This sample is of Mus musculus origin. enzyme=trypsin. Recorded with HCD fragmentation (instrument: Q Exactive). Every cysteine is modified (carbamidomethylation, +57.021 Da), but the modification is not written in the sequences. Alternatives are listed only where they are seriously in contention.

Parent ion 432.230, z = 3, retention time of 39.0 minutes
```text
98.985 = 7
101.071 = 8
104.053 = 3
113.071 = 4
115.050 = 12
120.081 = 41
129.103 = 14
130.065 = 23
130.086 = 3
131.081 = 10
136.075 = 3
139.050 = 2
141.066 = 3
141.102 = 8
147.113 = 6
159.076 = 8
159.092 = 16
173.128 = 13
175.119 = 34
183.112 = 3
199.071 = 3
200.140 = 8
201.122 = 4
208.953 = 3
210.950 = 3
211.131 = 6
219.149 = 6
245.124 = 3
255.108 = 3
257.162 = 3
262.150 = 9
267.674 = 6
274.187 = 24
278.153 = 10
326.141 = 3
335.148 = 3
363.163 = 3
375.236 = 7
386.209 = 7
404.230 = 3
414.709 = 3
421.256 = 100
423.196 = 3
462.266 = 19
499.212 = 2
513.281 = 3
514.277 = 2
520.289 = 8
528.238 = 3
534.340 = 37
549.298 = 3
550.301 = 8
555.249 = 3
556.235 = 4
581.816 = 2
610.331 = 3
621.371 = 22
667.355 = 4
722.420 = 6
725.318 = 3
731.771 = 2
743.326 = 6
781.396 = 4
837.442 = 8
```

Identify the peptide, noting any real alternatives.
  QSK(+114.04)DTSLFVR (99%)

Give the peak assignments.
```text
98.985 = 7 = ?
101.071 = 8 = a_1
104.053 = 3 = ?
113.071 = 4 = ?
115.050 = 12 = ?
120.081 = 41 = immonium F
129.103 = 14 = ?
130.065 = 23 = ?
130.086 = 3 = ?
131.081 = 10 = ?
136.075 = 3 = ?
139.050 = 2 = ?
141.066 = 3 = ?
141.102 = 8 = ?
147.113 = 6 = ?
159.076 = 8 = ?
159.092 = 16 = ?
173.128 = 13 = internal-SL-CO
175.119 = 34 = y_1
183.112 = 3 = internal-SL-H2O
199.071 = 3 = b_2-NH3
200.140 = 8 = ?
201.122 = 4 = internal-SL
208.953 = 3 = ?
210.950 = 3 = ?
211.131 = 6 = y_3 2+
219.149 = 6 = ?
245.124 = 3 = ?
255.108 = 3 = ?
257.162 = 3 = y_2-NH3
262.150 = 9 = ?
267.674 = 6 = y_4 2+
274.187 = 24 = y_2
278.153 = 10 = ?
326.141 = 3 = ?
335.148 = 3 = ?
363.163 = 3 = ?
375.236 = 7 = ?
386.209 = 7 = ?
404.230 = 3 = y_3-NH3
414.709 = 3 = ?
421.256 = 100 = y_3
423.196 = 3 = ?
462.266 = 19 = ?
499.212 = 2 = ?
513.281 = 3 = ?
514.277 = 2 = ?
520.289 = 8 = ?
528.238 = 3 = ?
534.340 = 37 = y_4
549.298 = 3 = ?
550.301 = 8 = ?
555.249 = 3 = b_4-H2O
556.235 = 4 = b_4-NH3
581.816 = 2 = ?
610.331 = 3 = ?
621.371 = 22 = y_5
667.355 = 4 = ?
722.420 = 6 = y_6
725.318 = 3 = ?
731.771 = 2 = ?
743.326 = 6 = b_6-H2O
781.396 = 4 = ?
837.442 = 8 = y_7
```

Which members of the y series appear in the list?
y1, y2, y3, y4, y5, y6 and y7.

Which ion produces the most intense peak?
The peak at m/z 421.256 comes from y_3, that is, the last 3 residues (FVR), charge 1+.